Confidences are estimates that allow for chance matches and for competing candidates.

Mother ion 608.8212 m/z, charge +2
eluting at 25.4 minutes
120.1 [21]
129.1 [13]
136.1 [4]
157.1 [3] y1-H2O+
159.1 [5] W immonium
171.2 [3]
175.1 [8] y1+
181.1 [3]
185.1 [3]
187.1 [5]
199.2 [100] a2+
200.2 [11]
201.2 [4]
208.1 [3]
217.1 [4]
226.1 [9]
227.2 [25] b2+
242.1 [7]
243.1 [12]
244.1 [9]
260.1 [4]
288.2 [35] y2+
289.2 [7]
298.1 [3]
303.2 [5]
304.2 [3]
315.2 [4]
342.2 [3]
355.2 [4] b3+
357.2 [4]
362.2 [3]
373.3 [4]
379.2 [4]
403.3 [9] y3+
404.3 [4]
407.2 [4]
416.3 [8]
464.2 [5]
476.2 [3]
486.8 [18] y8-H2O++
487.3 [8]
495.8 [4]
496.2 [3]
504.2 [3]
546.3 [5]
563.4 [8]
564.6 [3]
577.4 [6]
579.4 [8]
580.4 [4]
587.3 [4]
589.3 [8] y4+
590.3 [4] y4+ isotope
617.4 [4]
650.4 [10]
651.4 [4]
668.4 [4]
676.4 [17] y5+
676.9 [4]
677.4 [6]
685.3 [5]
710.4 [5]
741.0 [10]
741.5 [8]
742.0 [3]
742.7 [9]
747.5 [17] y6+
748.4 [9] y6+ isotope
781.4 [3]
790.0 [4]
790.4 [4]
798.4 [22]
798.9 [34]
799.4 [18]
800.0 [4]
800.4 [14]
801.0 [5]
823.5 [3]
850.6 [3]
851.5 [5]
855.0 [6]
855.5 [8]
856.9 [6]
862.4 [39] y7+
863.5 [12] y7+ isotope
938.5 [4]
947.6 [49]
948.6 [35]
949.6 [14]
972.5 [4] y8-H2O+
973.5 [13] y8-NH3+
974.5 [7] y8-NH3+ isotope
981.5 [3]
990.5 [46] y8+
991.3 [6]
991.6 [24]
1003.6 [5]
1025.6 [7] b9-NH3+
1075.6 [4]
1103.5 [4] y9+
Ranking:
#1 IIQDASWDLR, probability 99%
Modified residues: none; Chemical formula: C54H85N15O17; Theoretical neutral mass: 1215.6248 Da; Error: +2.5 ppm; Bond coverage: 9 of 9; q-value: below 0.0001; Residues the ladder does not order: none

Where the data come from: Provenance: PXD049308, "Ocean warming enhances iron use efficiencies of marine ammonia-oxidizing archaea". Material from Nitrosopumilus maritimus SCM1 was analysed. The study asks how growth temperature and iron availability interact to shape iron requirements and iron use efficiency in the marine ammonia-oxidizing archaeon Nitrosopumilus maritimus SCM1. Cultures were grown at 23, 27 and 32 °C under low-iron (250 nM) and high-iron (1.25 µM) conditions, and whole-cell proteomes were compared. Recorded for this sample: strain: SCM1; material: whole cells; medium: trace metal clean medium with 1 mM ammonia. Digest: trypsin. MS instrument: Orbitrap Fusion. Fragment tolerance: 0.5 m/z.